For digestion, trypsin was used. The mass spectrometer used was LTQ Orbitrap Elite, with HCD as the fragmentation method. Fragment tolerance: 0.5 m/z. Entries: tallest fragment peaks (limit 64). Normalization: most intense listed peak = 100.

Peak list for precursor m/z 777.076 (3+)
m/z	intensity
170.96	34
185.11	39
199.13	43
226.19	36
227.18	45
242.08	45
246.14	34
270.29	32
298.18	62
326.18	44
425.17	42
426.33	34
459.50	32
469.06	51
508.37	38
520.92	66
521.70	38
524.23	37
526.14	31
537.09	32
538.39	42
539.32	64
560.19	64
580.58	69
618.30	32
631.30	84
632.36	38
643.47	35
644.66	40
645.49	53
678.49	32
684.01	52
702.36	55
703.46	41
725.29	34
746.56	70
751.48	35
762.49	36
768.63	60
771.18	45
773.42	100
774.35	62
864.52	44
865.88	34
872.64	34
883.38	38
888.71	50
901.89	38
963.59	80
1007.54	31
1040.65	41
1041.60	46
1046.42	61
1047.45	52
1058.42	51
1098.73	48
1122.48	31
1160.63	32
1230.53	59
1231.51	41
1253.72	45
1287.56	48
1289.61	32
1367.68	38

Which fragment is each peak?
246.14 (y2 +VK); 645.49 (y6); 746.56 (y7 +T); 1007.54 (y9 +NM(+15.99)); 1122.48 (y10 +D); 684.01 (y12++ +LM); 227.18 (b2 +II); 298.18 (b3 +A); 539.32 (b5 +LQ); 751.48 (b7 +PD); 864.52 (b8 +L); 963.59 (b9 +V); 199.13 (a2); 771.18 (parent-H2O+++)

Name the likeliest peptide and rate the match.
IIALQPDLVLMDNM(+15.99)TDANVVK
Confidence: secure, 98%